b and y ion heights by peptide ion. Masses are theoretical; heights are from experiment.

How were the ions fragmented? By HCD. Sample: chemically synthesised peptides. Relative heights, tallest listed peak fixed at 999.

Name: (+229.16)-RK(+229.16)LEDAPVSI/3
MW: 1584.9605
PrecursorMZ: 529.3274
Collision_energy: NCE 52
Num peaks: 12
132.102 440 y1
193.639 20 b1++
219.134 230 y2
372.268 40 b2++
386.271 110 b1
428.810 40 b3++
493.332 220 b4++
550.845 999 b5++
586.364 40 b6++
634.890 20 b7++
985.656 10 b4
1100.683 40 b5

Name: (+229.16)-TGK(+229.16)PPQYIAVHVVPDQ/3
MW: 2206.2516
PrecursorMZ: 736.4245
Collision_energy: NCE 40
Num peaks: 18
147.076 140 y1
262.103 200 y2
331.218 20 b1
359.156 250 y3
373.252 80 b3++
388.239 10 b2
421.779 20 b4++
458.225 30 y4
534.334 370 b6++
615.866 589 b7++
672.408 529 b8++
707.927 999 b9++
745.497 110 b3
757.461 310 b10++
825.990 20 b11++
1230.725 10 b7
1414.846 20 b9
1513.914 20 b10

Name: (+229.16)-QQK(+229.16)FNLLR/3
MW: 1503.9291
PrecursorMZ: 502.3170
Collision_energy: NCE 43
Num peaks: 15
120.081 170 imm F
175.119 999 y1
288.203 70 y2
358.229 190 b1
401.287 50 y3
422.276 350 b3++
486.287 80 b2
495.810 180 b4++
510.332 30 y6++
515.330 50 y4
552.832 619 b5++
574.361 60 y7++
609.374 90 b6++
662.398 50 y5
665.916 60 b7++

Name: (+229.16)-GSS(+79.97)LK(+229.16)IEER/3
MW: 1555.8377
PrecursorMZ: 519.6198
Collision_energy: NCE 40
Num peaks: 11
175.119 759 y1
287.192 60 b1
304.162 999 y2
374.224 70 b2
433.204 110 y3
506.286 200 b5++
508.819 270 y6++
546.288 90 y4
562.828 70 b6++
627.349 120 b7++
691.870 60 b8++

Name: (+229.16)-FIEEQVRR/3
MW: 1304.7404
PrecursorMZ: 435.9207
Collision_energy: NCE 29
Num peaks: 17
166.114 20 y2++
175.119 470 y1
215.648 20 y3++
279.677 619 y4++
331.220 60 y2
344.198 999 y5++
377.239 420 b1
408.720 50 y6++
465.262 180 y7++
490.323 739 b2
558.347 40 y4
566.322 450 b7++
619.365 809 b3
687.390 20 y5
748.408 370 b4
876.466 90 b5
975.535 50 b6

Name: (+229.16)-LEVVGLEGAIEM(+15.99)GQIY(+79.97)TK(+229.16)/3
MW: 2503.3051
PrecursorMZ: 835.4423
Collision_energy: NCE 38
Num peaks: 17
343.254 220 b1
376.276 849 y1
417.222 160 y4++
472.297 280 b2
477.323 629 y2
571.365 480 b3
670.434 579 b4
720.353 999 y3
727.455 819 b5
833.437 589 y4
840.539 420 b6
969.582 260 b7
1018.517 300 y6
1026.603 470 b8
1097.640 709 b9
1210.724 150 b10
1339.767 60 b11

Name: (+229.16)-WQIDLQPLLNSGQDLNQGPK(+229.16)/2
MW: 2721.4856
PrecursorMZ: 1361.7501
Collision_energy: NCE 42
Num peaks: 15
376.276 170 y1
416.250 490 b1
473.328 390 y2
530.350 390 y3
544.308 659 b2
657.392 160 b3
658.409 130 y4
772.419 999 b4
885.503 230 b5
1000.562 30 y7
1013.562 180 b6
1110.615 10 b7
1185.642 10 y9
1223.699 20 b8
1272.675 10 y10

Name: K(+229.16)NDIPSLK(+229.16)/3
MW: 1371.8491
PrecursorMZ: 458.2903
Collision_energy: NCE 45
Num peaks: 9
294.171 10 b3++
337.226 10 y4++
376.276 430 y1
472.308 210 b2
489.360 210 y2
576.392 390 y3
587.335 999 b3
673.445 200 y4
700.419 20 b4

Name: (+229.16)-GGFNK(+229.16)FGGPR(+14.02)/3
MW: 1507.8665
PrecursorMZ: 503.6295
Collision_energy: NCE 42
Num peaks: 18
172.108 480 y3++
189.135 919 y1
286.187 220 y2
287.192 260 b1
343.209 170 y3
344.213 400 b2
400.230 440 y4
452.782 100 y6++
481.795 999 b5++
491.282 380 b3
509.803 120 y7++
547.299 330 y5
555.329 280 b6++
583.338 120 y8++
583.840 509 b7++
605.324 300 b4
611.848 160 y9++
612.351 759 b8++

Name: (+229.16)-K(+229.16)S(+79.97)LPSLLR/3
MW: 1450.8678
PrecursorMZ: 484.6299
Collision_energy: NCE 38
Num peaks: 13
175.119 999 y1
288.203 40 y2
293.190 50 y5++
294.218 539 b1++
377.717 320 b2++
401.287 40 y3
434.259 130 b3++
488.319 90 y4
526.301 60 b5++
582.843 60 b6++
585.372 779 y5
639.385 70 b7++
698.456 240 y6